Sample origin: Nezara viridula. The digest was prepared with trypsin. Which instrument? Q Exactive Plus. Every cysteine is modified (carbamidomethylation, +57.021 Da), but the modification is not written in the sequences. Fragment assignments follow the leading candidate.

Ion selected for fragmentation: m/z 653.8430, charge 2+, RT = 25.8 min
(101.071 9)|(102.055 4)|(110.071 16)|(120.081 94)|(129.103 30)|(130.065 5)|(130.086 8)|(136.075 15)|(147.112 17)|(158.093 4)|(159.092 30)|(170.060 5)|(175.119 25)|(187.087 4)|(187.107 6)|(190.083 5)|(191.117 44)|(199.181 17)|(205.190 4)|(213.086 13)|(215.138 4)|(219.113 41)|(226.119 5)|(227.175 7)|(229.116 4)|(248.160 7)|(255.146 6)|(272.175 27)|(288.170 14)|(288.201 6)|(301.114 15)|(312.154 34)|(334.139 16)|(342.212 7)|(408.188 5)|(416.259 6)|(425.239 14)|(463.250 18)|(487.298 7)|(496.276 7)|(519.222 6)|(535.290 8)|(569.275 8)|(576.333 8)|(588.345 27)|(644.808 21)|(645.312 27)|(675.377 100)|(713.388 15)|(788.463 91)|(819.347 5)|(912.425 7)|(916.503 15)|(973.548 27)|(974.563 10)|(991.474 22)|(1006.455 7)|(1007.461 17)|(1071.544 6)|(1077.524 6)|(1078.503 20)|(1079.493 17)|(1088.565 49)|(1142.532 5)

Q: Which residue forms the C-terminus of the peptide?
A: Arginine, written R.

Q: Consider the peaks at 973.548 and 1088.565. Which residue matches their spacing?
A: The match is aspartate (D): gap 115.017, residue mass 115.027.

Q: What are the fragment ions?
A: 101.071 = Q immonium; 120.081 = F immonium; 158.093 = y1-NH3; 175.119 = y1; 191.117 = a2; 219.113 = b2; 288.201 = y2; 301.114 = internal-DGQ; 334.139 = b3; 416.259 = y3; 487.298 = y4; 519.222 = b5; 588.345 = y5; 675.377 = y6; 788.463 = y7; 916.503 = y8; 973.548 = y9; 1071.544 = y10-NH3; 1088.565 = y10

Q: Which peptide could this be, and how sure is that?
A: FADGQLSTAQIR - firm

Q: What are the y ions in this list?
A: y1, y2, y3, y4, y5, y6, y7, y8, y9 and y10.

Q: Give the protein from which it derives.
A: Succinate dehydrogenase [ubiquinone] flavoprotein subunit, mitochondrial (NEZAVI_LOCUS15166, A0A9P0HTJ2), residues 497 to 508.